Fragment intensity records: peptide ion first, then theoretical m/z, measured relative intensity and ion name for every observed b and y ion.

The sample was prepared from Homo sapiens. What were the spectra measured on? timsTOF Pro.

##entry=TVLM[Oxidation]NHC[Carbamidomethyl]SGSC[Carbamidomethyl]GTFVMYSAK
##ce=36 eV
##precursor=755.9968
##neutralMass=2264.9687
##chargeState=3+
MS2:
201.123 -- 61 = b2
305.182 -- 45 = y3
423.215 -- 71 = y7++
468.245 -- 100 = y4
575.286 -- 41 = b5
582.265 -- 52 = y10++
599.286 -- 66 = y5
698.354 -- 59 = y6
712.345 -- 32 = b6
845.423 -- 82 = y7
846.352 -- 42 = y15++
903.374 -- 49 = y16++
946.470 -- 28 = y8
959.407 -- 27 = b8
976.892 -- 87 = y17++
1003.492 -- 61 = y9
1016.429 -- 44 = b9
1024.920 -- 56 = b18++
1033.434 -- 38 = y18++
1103.461 -- 29 = b10
1163.522 -- 14 = y10
1250.554 -- 13 = y11
1394.608 -- 30 = y13
1568.629 -- 61 = b14
END

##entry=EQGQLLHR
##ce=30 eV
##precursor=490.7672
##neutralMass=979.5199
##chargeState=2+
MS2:
312.178 -- 100 = y2
425.262 -- 87 = y3
538.346 -- 99 = y4
666.405 -- 89 = y5
723.426 -- 70 = y6
END

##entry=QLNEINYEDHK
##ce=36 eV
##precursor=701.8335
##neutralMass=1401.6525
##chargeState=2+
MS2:
284.172 -- 24 = y2
356.193 -- 21 = b3
399.199 -- 27 = y3
485.235 -- 41 = b4
528.241 -- 25 = y4
598.320 -- 21 = b5
691.305 -- 14 = y5
805.348 -- 100 = y6
918.432 -- 50 = y7
1004.468 -- 20 = b8
1047.474 -- 15 = y8
1119.495 -- 11 = b9
1161.517 -- 33 = y9
1256.554 -- 8 = b10
1274.601 -- 4 = y10
END

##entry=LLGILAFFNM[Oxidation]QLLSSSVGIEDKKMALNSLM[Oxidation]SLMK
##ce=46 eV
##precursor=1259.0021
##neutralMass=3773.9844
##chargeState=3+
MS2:
284.197 -- 92 = b3
397.281 -- 100 = b4
510.365 -- 92 = b5
581.402 -- 88 = b6
625.305 -- 98 = y5
END

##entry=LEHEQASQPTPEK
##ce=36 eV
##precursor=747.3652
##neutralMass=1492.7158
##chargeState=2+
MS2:
243.134 -- 67 = b2
373.208 -- 71 = y3
380.193 -- 47 = b3
474.256 -- 86 = y4
509.235 -- 67 = b4
571.309 -- 100 = y5
637.294 -- 63 = b5
699.367 -- 56 = y6
708.331 -- 87 = b6
786.399 -- 48 = y7
857.436 -- 74 = y8
923.422 -- 47 = b8
985.495 -- 47 = y9
1020.474 -- 67 = b9
1114.537 -- 8 = y10
1121.522 -- 17 = b10
1380.639 -- 38 = y12
END

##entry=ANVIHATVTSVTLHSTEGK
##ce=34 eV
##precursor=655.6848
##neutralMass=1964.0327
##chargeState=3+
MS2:
285.156 -- 70 = b3
398.240 -- 79 = b4
434.225 -- 88 = y4
436.727 -- 100 = y8++
454.253 -- 40 = b9++
521.257 -- 85 = y5
529.777 -- 82 = y10++
535.299 -- 35 = b5
580.301 -- 85 = y11++
606.336 -- 56 = b6
658.315 -- 48 = y6
707.383 -- 95 = b7
715.878 -- 87 = y14++
766.415 -- 74 = b15++
771.400 -- 58 = y7
784.407 -- 68 = y15++
806.452 -- 47 = b8
840.949 -- 43 = y16++
872.447 -- 18 = y8
881.460 -- 67 = b17++
890.484 -- 87 = y17++
907.500 -- 50 = b9
971.516 -- 50 = y9
994.532 -- 44 = b10
1159.595 -- 32 = y11
1359.711 -- 19 = y13
END

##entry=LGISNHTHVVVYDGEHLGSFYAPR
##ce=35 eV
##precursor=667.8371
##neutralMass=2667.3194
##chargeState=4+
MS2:
272.172 -- 11 = y2
327.174 -- 10 = y5++
343.209 -- 12 = y3
430.722 -- 13 = b8++
480.257 -- 28 = b9++
485.272 -- 8 = b5
506.272 -- 19 = y4
524.272 -- 24 = y9++
529.791 -- 14 = b10++
579.325 -- 11 = b11++
617.304 -- 46 = y11++
622.331 -- 12 = b6
653.341 -- 13 = y5
674.818 -- 14 = y12++
718.370 -- 10 = b13++
723.378 -- 4 = b7
740.373 -- 16 = y6
746.881 -- 14 = b14++
756.349 -- 11 = y13++
797.394 -- 100 = y7
805.884 -- 15 = y14++
811.402 -- 19 = b15++
855.418 -- 11 = y15++
860.437 -- 7 = b8
879.932 -- 8 = b16++
904.952 -- 11 = y16++
910.478 -- 40 = y8
959.506 -- 8 = b9
973.481 -- 8 = y17++
1008.500 -- 3 = b19++
1024.005 -- 9 = y18++
1047.537 -- 21 = y9
1058.574 -- 6 = b10
1082.035 -- 16 = b20++
1157.643 -- 7 = b11
1176.580 -- 9 = y10
1193.072 -- 8 = y21++
1199.085 -- 12 = b22++
1233.601 -- 6 = y11
1348.628 -- 11 = y12
1511.691 -- 3 = y13
1610.760 -- 4 = y14
END

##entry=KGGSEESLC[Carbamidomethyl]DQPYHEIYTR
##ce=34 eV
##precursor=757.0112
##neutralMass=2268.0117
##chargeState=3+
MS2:
276.167 -- 71 = y2
409.711 -- 52 = y6++
439.230 -- 89 = y3
459.220 -- 7 = b5
474.708 -- 80 = b9++
491.243 -- 79 = y7++
539.769 -- 52 = y8++
552.314 -- 45 = y4
588.262 -- 57 = b6
603.799 -- 91 = y9++
681.357 -- 56 = y5
788.378 -- 89 = b8
794.838 -- 100 = b14++
818.416 -- 53 = y6
948.409 -- 35 = b9
981.479 -- 86 = y7
1063.436 -- 11 = b10
1070.966 -- 85 = y18++
1078.532 -- 33 = y8
1451.611 -- 69 = b13
END

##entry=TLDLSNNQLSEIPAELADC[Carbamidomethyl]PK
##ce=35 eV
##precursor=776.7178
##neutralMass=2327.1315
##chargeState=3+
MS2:
404.196 -- 51 = y3
500.742 -- 87 = y9++
519.223 -- 90 = y4
530.282 -- 56 = b5
557.284 -- 59 = y10++
703.344 -- 86 = y6
758.368 -- 24 = b7
832.387 -- 56 = y7
886.427 -- 72 = b8
903.424 -- 49 = y8
999.511 -- 76 = b9
1000.477 -- 100 = y9
1215.585 -- 87 = b11
1242.604 -- 42 = y11
END

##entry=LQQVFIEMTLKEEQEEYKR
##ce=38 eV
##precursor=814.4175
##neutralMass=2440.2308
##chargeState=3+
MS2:
242.150 -- 50 = b2
370.208 -- 64 = b3
469.277 -- 74 = b4
595.320 -- 34 = y4
619.804 -- 51 = y9++
726.870 -- 43 = y11++
792.390 -- 32 = y12++
852.421 -- 49 = y6
856.912 -- 86 = y13++
913.454 -- 64 = y14++
986.988 -- 88 = y15++
988.488 -- 78 = b16++
1036.522 -- 14 = y16++
1100.551 -- 100 = y17++
1110.506 -- 44 = y8
1238.601 -- 55 = y9
1351.685 -- 5 = y10
1452.733 -- 40 = y11
END

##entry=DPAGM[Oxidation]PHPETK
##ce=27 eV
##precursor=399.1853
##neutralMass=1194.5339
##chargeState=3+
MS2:
354.687 -- 69 = y6++
377.203 -- 65 = y3
456.716 -- 83 = y8++
474.256 -- 100 = y4
492.234 -- 90 = y9++
611.315 -- 61 = y5
708.367 -- 50 = y6
912.424 -- 36 = y8
983.461 -- 17 = y9
END

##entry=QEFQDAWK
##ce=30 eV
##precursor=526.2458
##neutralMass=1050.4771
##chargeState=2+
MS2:
333.192 -- 73 = y2
404.229 -- 28 = y3
405.177 -- 76 = b3
519.256 -- 100 = y4
647.315 -- 53 = y5
648.262 -- 68 = b5
794.383 -- 95 = y6
905.379 -- 38 = b7
923.426 -- 49 = y7
END

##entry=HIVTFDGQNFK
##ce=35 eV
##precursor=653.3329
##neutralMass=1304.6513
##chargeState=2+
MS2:
251.150 -- 66 = b2
294.181 -- 31 = y2
350.219 -- 64 = b3
408.224 -- 55 = y3
593.304 -- 54 = y5
598.335 -- 100 = b5
708.331 -- 83 = y6
713.362 -- 43 = b6
855.400 -- 48 = y7
898.442 -- 51 = b8
956.447 -- 37 = y8
1012.485 -- 57 = b9
1055.516 -- 59 = y9
1159.553 -- 48 = b10
1168.600 -- 54 = y10
END

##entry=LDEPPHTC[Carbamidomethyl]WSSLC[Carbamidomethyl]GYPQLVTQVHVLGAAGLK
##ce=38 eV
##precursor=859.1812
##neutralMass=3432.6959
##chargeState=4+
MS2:
358.161 -- 46 = b3
388.255 -- 37 = y4
516.314 -- 43 = y6
597.354 -- 60 = y12++
629.398 -- 45 = y7
646.888 -- 54 = y13++
655.777 -- 63 = b11++
689.325 -- 62 = b6
703.430 -- 62 = y14++
712.319 -- 71 = b12++
728.466 -- 48 = y8
767.459 -- 67 = y15++
815.986 -- 100 = y16++
820.845 -- 39 = b14++
865.525 -- 35 = y9
902.377 -- 52 = b15++
926.028 -- 85 = y18++
964.594 -- 62 = y10
1006.043 -- 33 = y19++
1062.585 -- 46 = y20++
1092.652 -- 42 = y11
1106.101 -- 45 = y21++
1136.483 -- 35 = b9
1149.617 -- 58 = y22++
1193.700 -- 30 = y12
1223.515 -- 37 = b10
1242.657 -- 46 = y23++
1310.547 -- 19 = b11
1405.853 -- 35 = y14
1423.631 -- 41 = b12
1630.964 -- 15 = y16
END